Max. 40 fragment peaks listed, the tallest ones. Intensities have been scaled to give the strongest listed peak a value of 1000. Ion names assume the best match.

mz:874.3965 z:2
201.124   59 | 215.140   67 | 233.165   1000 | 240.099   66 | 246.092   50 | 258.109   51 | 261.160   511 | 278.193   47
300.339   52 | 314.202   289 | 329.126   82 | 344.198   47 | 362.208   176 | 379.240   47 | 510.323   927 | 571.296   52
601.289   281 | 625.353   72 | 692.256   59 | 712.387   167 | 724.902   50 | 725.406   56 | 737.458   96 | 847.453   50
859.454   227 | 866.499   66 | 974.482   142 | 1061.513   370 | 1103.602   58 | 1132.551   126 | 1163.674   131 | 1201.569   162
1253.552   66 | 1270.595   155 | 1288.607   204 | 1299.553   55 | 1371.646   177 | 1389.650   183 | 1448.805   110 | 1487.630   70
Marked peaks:
mz,ion
314.202,y2 +YK[+4.0251]
510.323,y4 +PV
625.353,y5 +D
712.387,y6 +S
859.454,y7 +F
974.482,y8 +D
1061.513,y9 +S
1132.551,y10 +A
1299.553,y11 +S[+79.9663]
1487.630,y13 +TS
261.160,b2 +FI
362.208,b3 +T
1201.569,y11-H3PO4
601.289,y11-H3PO4++
1288.607,y12-H3PO4
1389.650,y13-H3PO4
344.198,b3-H2O
233.165,a2
215.140,internal-IT
What it could be:
  FITSS[+79.9663]ASDFSDPVYK[+4.0251] (99%)
Elemental formula: C76H107[2H]4N16O29P
Cleavages seen: 11 of 14

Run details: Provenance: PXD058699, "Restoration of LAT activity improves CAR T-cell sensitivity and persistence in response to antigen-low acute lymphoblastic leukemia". The sample derives from Homo sapiens. The sample: strain: Jurkat (CD22BBz CAR clone) co-incubated with NALM6; material: cells; time: 15 min co-incubation; extract: phosphopeptides (TiO2 and Fe-NTA enrichment); fraction: high pH fraction 11. Protease used: trypsin. How were the spectra acquired? On Q Exactive HF-X, using HCD.